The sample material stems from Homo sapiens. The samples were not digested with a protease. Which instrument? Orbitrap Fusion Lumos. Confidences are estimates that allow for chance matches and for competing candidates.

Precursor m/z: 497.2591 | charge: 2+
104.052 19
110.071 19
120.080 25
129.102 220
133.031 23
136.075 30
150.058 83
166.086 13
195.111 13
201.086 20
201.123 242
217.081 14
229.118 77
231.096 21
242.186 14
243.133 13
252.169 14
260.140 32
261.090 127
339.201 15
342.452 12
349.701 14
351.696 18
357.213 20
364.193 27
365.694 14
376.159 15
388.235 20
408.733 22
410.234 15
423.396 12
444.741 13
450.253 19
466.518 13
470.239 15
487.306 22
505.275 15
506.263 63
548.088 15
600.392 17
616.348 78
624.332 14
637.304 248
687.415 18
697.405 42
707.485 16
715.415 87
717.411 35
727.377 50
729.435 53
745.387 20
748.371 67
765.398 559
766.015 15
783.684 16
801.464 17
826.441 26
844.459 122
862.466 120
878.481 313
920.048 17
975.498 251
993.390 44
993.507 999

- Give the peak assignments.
  150.06  y(1)
506.26  y(4)
637.30  y(5)
765.40  y(6)
878.48  y(7)
229.12  b(2)
357.21  b(3)
616.35  b(5)
715.42  b(6)
844.46  b(7)
261.09  y(2)-H2O
748.37  y(6)-NH3
339.20  b(3)-H2O
470.24  b(4)-H2O
697.41  b(6)-H2O
349.70  b(6)-NH3 2+
826.44  b(7)-H2O
201.12  a(2)
993.51  prec
242.19  int. LK
260.14  int. KM
388.24  int. KMK
487.31  int. KMKV
104.05  imm M

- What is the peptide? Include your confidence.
  1. DLKMKVEM	firm

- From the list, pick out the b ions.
  b2, b3, b5, b6 and b7.

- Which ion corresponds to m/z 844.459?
  For m/z 844.459, the assignment is b(7): the first 7 residues (DLKMKVE), charge 1+.

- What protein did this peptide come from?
  CAP-Gly domain-containing linker protein 1 (CLIP1, P30622), residues 1339 to 1346.